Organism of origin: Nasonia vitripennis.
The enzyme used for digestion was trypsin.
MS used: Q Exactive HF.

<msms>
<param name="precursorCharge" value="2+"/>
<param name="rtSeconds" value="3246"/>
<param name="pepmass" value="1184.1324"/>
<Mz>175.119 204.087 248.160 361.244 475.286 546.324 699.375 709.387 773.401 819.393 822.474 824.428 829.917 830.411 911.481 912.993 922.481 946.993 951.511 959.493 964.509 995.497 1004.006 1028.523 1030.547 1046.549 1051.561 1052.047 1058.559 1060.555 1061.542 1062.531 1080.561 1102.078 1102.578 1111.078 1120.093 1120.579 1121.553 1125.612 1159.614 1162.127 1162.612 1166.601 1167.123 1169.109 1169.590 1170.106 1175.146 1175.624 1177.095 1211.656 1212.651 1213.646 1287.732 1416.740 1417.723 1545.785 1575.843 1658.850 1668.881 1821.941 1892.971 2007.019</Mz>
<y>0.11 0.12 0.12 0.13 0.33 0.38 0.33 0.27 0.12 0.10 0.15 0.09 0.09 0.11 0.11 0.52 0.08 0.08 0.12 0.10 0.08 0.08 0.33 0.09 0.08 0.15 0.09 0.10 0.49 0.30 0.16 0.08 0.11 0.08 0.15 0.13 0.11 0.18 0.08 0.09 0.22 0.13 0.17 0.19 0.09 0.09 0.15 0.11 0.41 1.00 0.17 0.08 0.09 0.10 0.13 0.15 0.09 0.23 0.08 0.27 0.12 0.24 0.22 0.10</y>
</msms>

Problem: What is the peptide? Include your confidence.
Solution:
1. AITAADRPYVTKEELYANLTK - 0.99

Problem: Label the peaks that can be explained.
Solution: y2 (248.160), y3 (361.244), y4 (475.286), y5 (546.324), y6 (709.387), y7 (822.474), y8 (951.511), y9 (1080.561), y14 (1668.881), y15^2 (912.993), b7 (699.375), b9 (959.493), b10 (1058.559), b11 (1159.614), b13 (1416.740), b14 (1545.785), b14^2 (773.401), b15 (1658.850), b16 (1821.941), b16^2 (911.481), b17 (1892.971), b17^2 (946.993), b18 (2007.019), b18^2 (1004.006), b19^2 (1060.555), b20^2 (1111.078), y9-H2O (1062.531), b18-NH3^2 (995.497), b19-H2O^2 (1051.561), b19-NH3^2 (1052.047), b20-H2O^2 (1102.078), b20-NH3^2 (1102.578), precursor-NH3^2 (1175.624)

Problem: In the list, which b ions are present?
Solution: b7, b9, b10, b11, b13, b14, b15, b16, b17, b18, b19 and b20.